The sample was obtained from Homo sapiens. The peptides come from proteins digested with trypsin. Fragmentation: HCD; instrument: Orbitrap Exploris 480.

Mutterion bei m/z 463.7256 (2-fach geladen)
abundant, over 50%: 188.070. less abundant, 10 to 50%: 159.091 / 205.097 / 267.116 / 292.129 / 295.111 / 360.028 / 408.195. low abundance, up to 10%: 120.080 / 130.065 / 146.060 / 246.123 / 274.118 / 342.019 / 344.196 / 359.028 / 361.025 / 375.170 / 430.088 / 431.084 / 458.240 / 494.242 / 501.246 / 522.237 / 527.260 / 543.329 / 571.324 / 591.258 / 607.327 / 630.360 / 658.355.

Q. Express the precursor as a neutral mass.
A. The m/z less the proton mass (1.00728), all multiplied by 2, is 925.437 Da.

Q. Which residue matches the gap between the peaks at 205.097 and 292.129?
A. The two peaks differ by 87.032; this matches serine (S), residue mass 87.032.

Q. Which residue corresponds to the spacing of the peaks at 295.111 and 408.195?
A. The match is leucine or isoleucine (L/I): gap 113.084, residue mass 113.084.

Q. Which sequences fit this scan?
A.
* M[Oxidation]FIGGLSW (99%)

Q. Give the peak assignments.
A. 205.097 = y1 | 292.129 = y2 | 295.111 = b2 | 408.195 = b3 | 522.237 = b5 | 274.118 = y2-H2O | 501.246 = y5-H2O | 344.196 = b3-CH4SO | 458.240 = b5-CH4SO | 571.324 = b6-CH4SO | 658.355 = b7-CH4SO | 267.116 = a2 | 494.242 = a5 | 120.080 = Imm-F | 159.091 = Imm-W

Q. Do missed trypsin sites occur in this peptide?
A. Zero.